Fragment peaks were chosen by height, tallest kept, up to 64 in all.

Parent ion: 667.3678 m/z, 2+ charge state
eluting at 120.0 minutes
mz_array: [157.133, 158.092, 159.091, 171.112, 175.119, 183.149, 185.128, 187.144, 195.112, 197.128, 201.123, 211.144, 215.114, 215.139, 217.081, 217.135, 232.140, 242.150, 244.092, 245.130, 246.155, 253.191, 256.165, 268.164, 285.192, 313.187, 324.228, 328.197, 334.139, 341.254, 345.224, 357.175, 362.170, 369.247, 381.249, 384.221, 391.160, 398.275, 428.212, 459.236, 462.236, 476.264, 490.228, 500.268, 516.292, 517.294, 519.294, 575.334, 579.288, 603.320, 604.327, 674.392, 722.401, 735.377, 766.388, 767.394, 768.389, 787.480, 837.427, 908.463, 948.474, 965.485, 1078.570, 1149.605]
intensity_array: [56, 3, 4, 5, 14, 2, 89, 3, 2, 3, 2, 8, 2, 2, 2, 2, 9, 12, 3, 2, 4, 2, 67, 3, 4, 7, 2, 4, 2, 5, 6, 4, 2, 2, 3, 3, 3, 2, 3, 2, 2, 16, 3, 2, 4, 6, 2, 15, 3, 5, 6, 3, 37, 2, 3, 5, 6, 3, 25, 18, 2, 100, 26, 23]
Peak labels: 157.133: a2; 158.092: y1-NH3; 171.112: LG internal; 175.119: y1; 185.128: b2; 215.114: y2-NH3; 217.135: ML-CO internal; 232.140: y2; 242.150: ALG internal; 244.092: GAD internal; 245.130: ML internal; 256.165: b3; 313.187: ALGA internal; 328.197: y3-NH3; 334.139: ADF internal; 341.254: a4; 345.224: y3; 357.175: LGAD internal; 362.170: DFV internal; 369.247: b4; 391.160: GADF internal; 459.236: y4-NH3; 476.264: y4; 575.334: y5; 722.401: y6; 837.427: y7; 908.463: y8; 965.485: y9; 1078.570: y10; 1149.605: y11
Best match: ALALGADFVMLGR (confidence 99%)
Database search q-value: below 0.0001
Order not fixed by the main ion series: A1-L2

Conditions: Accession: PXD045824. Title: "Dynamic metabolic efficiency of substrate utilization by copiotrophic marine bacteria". Organisms in this study: Alteromonas macleodii and Ruegeria pomeroyi DSS-3. Recorded for this sample: strain: DSS-3; material: cells; medium: acetate. The protein sample was treated with trypsin for digestion. MS/MS acquired on Orbitrap Fusion.